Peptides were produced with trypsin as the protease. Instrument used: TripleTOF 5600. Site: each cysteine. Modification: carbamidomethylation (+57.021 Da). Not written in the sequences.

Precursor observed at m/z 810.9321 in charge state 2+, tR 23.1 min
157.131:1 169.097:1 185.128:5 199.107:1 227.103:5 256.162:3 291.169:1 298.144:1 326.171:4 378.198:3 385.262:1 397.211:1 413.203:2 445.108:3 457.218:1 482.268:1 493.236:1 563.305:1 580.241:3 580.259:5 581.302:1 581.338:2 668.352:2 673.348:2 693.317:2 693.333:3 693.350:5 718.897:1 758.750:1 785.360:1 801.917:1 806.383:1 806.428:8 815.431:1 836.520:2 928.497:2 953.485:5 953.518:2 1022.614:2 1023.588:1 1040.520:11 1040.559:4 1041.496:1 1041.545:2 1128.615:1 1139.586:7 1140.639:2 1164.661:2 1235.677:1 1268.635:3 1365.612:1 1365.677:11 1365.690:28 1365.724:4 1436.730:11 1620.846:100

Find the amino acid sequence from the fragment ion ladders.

A precursor at m/z 810.9321 with charge 2+ means a neutral mass of 1619.850 Da.

y series read C-terminus first; origin at water plus a proton (19.018):
y 291.169: +272.151 = a gap, left open
y 378.198: +87.029 = S
y 493.236: +115.038 = D
y 580.259: +87.023 = S
y 693.350: +113.091 = L/I
y 806.428: +113.078 = L/I
y 953.485: +147.057 = F
y 1040.520: +87.035 = S
y 1139.586: +99.066 = V
y 1268.635: +129.049 = E
y 1365.690: +97.055 = P
y 1436.730: +71.040 = A
Spacing between the final y ion and MH+: 184.13 = a gap consistent with A + L/I

b ladder, starting at 1.007 for a proton, read from the N-terminus:
b2 185.128: +184.121 = a gap consistent with A + L/I
b3 256.162: +71.034 = A
b5 482.268: +226.106 = a gap consistent with E + P
b6 581.338: +99.070 = V
b7 668.352: +87.014 = S
b8 815.431: +147.079 = F
b9 928.497: +113.066 = L/I
b11 1128.615: +200.118 = a gap consistent with L/I + S, or T + V

Sequence with mass gaps: (184.121 Da)APEVSFLLSDS(272.151 Da). Mass does not tell L from I, so L stands for either.

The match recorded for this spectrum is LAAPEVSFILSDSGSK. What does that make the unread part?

184.121 Da is LA, whose residues add up to 184.121.
272.151 Da is GSK, whose residues add up to 272.148.
Its calculated mass is 1619.841 Da, and the precursor gives 1619.850.

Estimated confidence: 90%
Explained peaks: 291.169 is y3 | 378.198 is y4 | 493.236 is y5 | 580.259 is y6 | 693.350 is y7 | 806.428 is y8 | 953.485 is y9 | 1040.520 is y10 | 1139.586 is y11 | 1268.635 is y12 | 1365.690 is y13 | 1436.730 is y14 | 185.128 is b2 | 256.162 is b3 | 482.268 is b5 | 581.338 is b6 | 668.352 is b7 | 815.431 is b8 | 928.497 is b9 | 1128.615 is b11 | 563.305 is b6-H2O | 1023.588 is b10-H2O | 157.131 is a2 | 801.917 is prec-H2O²⁺ | 1620.846 is prec | 298.144 is int. APE | 326.171 is int. PEV | 397.211 is int. APEV | 413.203 is int. PEVS | 673.348 is int. PEVSFI